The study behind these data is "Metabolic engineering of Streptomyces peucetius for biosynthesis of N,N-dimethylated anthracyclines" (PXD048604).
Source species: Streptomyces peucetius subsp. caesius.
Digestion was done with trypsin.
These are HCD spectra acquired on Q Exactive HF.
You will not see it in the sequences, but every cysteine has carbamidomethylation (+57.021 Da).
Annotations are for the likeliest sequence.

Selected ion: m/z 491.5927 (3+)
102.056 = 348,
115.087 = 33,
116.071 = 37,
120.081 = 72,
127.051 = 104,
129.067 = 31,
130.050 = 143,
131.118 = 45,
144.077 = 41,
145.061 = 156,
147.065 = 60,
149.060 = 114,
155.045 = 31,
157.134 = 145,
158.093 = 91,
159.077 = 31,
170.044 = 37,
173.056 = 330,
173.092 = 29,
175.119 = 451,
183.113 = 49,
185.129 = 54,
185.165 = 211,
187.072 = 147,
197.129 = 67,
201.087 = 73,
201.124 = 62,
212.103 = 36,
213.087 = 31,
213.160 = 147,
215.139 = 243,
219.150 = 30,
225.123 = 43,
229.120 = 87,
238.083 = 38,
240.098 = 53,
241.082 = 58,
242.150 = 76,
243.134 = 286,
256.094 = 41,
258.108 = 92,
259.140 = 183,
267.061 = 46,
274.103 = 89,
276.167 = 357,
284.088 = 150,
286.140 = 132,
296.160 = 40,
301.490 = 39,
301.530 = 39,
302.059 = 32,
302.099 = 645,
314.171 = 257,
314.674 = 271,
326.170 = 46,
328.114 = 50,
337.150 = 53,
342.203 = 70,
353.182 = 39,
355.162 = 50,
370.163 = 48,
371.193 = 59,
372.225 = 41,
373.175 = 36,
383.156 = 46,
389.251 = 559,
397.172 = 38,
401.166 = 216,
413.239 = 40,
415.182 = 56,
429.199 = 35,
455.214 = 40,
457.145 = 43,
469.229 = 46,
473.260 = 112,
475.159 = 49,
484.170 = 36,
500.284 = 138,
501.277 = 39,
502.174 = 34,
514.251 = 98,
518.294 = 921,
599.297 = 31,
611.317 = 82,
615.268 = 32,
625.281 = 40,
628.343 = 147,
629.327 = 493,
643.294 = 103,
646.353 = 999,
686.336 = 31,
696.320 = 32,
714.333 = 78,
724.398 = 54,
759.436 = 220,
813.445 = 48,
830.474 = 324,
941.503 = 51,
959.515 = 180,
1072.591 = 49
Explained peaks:
646.353: y5+
518.294: y4+
302.099: b3+
389.251: y3+
629.327: y5-NH3+
175.119: y1+
276.167: y2+
102.056: imm(E)
173.056: b2+
830.474: y7+
243.134: int LE
314.674: y5-H2O++
314.171: int LEA
215.139: int LT
759.436: y6+
401.166: b4+
185.165: int VL-CO
259.140: y2-NH3+
959.515: y8+
145.061: a2+
284.088: b3-H2O+
213.160: int VL
187.072: int GE
628.343: y5-H2O+
157.134: int AL-CO
500.284: y4-H2O+
286.140: int GEV
643.294: b6+
514.251: b5+
258.108: int QE
158.093: y1-NH3+
274.103: a3+
229.120: int EV
714.333: b7+
242.150: int LQ
201.087: int EA
342.203: int EVL
197.129: int LT-H2O
201.124: int EV-CO
371.193: int LQE
185.129: int AL
240.098: int QE-H2O
941.503: y8-H2O+
1072.591: y9+
813.445: y7-NH3+
383.156: b4-H2O+
225.123: int LE-H2O
372.225: y3-NH3+
413.239: int VLEA
625.281: b6-H2O+
296.160: int LEA-H2O
353.182: int LQE-H2O
373.175: a4+
696.320: b7-H2O+
159.077: int GE-CO
155.045: b2-H2O+
686.336: a7+
173.092: int EA-CO
Ranking: {"DGEVLEALQELTR": "99%"}
Elemental formula: C62H105N17O24 | Theoretical neutral mass: 1471.7518 Da | Error: +3.0 ppm | Order not fixed by the main ion series: D1-G2